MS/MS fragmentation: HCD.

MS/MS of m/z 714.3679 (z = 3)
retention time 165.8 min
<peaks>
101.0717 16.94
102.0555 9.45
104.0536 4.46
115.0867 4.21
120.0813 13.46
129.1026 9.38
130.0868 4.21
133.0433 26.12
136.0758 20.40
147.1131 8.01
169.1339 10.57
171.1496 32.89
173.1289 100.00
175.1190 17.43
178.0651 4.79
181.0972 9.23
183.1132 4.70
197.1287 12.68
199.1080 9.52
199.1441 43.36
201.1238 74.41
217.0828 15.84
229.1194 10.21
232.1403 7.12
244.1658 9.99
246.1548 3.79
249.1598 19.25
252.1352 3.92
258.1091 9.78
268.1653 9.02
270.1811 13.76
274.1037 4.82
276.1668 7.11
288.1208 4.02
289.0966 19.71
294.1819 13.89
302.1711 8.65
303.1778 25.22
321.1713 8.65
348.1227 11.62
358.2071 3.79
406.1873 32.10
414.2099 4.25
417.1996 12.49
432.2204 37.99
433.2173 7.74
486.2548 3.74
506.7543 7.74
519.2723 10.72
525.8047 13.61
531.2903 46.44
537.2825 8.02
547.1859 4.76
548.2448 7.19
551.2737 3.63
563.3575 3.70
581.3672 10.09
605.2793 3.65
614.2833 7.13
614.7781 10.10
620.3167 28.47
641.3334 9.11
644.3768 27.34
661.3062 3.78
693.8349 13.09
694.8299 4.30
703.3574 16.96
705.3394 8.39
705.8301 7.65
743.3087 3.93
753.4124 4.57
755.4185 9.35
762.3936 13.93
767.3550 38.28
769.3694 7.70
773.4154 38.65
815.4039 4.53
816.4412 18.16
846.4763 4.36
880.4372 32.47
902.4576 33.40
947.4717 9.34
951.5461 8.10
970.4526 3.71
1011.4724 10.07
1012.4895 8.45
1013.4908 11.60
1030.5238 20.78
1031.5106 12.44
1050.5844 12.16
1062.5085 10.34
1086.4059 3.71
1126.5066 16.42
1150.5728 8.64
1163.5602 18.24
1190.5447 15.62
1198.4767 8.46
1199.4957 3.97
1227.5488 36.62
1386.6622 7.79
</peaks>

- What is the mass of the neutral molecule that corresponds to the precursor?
  Take the m/z, subtract 1.00728, multiply what remains by 3, and you get 2140.082 Da.

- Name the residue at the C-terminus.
  It is arginine (R).

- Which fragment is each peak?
  - 531.2903: y5
- 199.1441: b2
- 773.4154: y7
- 432.2204: y4
- 902.4576: y8
- 171.1496: a2
- 644.3768: y6
- 133.0433: C(cam) immonium
- 303.1778: y3
- 1030.5238: y9
- 175.1190: y1
- 101.0717: Q immonium
- 1190.5447: y10
- 270.1811: b3
- 693.8349: y12++
- 1013.4908: y9-NH3
- 581.3672: b6
- 258.1091: internal EAG
- 102.0555: E immonium
- 268.1653: internal VAP
- 302.1711: internal TIS
- 951.5461: b10
- 1386.6622: y12
- 506.7543: y9-H2O++
- 232.1403: y2
- 547.1859: internal C[+57.0215]QEQ[+0.9840]
- 414.2099: y4-H2O
- 486.2548: internal PTISS
- 563.3575: b6-H2O

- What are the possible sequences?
  VVAPTISSPVC[+57.0215]QEQ[+0.9840]LVEAGR
Confidence in the match: 99%
Close rivals: none found